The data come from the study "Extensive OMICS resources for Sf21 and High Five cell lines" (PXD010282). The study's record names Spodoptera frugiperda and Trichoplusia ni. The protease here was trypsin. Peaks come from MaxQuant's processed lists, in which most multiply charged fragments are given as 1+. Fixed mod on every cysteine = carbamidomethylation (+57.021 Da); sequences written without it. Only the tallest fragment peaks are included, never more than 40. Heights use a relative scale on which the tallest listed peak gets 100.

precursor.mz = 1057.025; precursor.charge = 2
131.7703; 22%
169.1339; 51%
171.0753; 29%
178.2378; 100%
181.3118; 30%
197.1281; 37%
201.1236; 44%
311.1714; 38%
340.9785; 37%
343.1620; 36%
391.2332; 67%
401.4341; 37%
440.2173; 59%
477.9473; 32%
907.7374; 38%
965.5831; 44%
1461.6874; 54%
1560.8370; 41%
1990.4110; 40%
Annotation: 391.2332 = y3, 1461.6874 = y12, 343.1620 = b3, 440.2173 = b4, 201.1236 = a2, 311.1714 = internal NPV
Candidate: DLNPVISNNLM(ox)GFYQPFK, probability 60%
Neutral mass: 2112.035 Da